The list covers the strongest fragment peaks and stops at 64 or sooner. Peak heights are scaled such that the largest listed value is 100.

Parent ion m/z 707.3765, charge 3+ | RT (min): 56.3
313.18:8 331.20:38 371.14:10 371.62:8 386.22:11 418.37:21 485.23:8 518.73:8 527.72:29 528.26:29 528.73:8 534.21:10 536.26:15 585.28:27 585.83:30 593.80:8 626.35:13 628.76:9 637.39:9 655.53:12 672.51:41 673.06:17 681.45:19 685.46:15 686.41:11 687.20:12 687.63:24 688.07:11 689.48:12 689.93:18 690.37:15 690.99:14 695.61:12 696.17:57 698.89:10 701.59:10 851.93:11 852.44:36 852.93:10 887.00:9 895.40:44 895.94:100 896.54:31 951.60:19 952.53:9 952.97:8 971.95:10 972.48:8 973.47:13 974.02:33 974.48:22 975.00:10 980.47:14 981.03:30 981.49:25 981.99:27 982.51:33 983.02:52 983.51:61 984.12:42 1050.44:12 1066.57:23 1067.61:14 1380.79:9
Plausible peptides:
1. [TMTpro]-LPLHADDLAEHSADRR (very strong)
Modifications: a TMTpro tag on the N-terminus | Elemental formula: C84[13C]7H147N27[15N]2O29 | Monoisotopic mass: 2119.1095 Da | Precursor mass error: -0.9 ppm | Cleavages seen: 8 of 15 | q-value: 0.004 | Protein: AAA ATPase forming ring-shaped complexes (arc, A0A291Q4L0) | Location: 435-450 | Species: Streptomyces formicae | Neutral mass: 2119.108 Da
Peak labels: 313.18 (y2-H2O), 331.20 (y2), 371.62 (y6^2+), 418.37 (b1), 518.73 (y9-H2O^2+), 527.72 (y9^2+), 536.26 (y14^3+), 585.28 (y10^2+), 626.35 (b9^2+), 681.45 (b10-H2O^2+), 690.37 (b10^2+), 701.59 (p-H2O^3+), 851.93 (y15^2+), 895.94 (b14^2+), 951.60 (b6), 952.53 (b6 13C), 973.47 (b15^2+), 1066.57 (b7), 1067.61 (b7 13C)

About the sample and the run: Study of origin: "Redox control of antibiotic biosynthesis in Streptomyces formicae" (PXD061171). Taxon: Streptomyces formicae. Conditions of this sample: material: whole-cell biomass; medium: SFM agar; time: 5 days growth. Cleaved with trypsin. The instrument in this experiment was Orbitrap Eclipse; ions were fragmented by CID. Expect fragment mass errors of up to 0.5 m/z.